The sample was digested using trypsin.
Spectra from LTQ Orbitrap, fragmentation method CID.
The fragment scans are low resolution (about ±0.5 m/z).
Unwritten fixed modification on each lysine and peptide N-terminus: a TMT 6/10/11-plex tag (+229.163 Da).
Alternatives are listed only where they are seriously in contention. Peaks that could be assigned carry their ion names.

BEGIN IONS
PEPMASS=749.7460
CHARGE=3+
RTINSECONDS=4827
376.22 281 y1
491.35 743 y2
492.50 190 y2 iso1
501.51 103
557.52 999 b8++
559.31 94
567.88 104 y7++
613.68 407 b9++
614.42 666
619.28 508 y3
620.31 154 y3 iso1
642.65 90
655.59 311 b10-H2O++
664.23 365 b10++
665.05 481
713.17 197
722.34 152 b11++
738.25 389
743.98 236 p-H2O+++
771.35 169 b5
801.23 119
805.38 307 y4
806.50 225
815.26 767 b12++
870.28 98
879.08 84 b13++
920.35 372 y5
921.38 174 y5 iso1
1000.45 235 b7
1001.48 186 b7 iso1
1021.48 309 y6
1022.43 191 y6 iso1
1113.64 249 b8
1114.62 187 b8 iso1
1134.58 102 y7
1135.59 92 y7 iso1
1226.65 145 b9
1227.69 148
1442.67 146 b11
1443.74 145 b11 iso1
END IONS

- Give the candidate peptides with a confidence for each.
  VLEAETQILTDWQDK
Confidence: 0.99
Alternative assignments: none found

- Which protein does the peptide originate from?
  Transcriptional adapter 3 (TADA3, O75528), residues 63 to 77.